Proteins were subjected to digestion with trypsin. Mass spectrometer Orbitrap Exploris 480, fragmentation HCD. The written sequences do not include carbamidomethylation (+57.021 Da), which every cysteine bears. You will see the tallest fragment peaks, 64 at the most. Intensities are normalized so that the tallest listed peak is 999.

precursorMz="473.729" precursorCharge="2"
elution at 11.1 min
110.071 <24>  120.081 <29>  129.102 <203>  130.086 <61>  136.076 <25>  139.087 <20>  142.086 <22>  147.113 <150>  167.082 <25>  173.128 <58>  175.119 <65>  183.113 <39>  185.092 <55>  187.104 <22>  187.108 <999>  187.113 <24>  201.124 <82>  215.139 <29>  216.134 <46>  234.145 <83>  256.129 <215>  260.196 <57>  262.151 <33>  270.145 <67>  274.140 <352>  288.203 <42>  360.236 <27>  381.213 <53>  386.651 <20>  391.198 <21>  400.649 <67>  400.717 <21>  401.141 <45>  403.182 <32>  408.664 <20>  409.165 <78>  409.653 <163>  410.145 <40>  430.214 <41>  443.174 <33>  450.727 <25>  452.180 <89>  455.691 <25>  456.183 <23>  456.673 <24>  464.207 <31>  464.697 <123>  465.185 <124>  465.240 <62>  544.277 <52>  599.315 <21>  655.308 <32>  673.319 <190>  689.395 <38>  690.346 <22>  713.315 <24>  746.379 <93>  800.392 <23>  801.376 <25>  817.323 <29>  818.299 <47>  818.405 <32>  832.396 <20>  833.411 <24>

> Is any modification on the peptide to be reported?
Negative.

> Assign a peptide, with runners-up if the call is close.
SVTDYFSK (prob. 99%)

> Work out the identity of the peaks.
120.081 is Imm-F, 129.102 is y1-H2O, 130.086 is y1-NH3, 136.076 is Imm-Y, 147.113 is y1, 187.108 is b2, 216.134 is y2-H2O, 234.145 is y2, 270.145 is b3-H2O, 381.213 is y3, 403.182 is b4, 430.214 is y7(2+), 544.277 is y4, 713.315 is b6

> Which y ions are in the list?
y1, y2, y3, y4 and y7.

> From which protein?
FERM and PDZ domain-containing protein 4 (FRMPD4, Q14CM0), residues 1006 to 1013.

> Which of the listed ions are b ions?
b2, b4 and b6.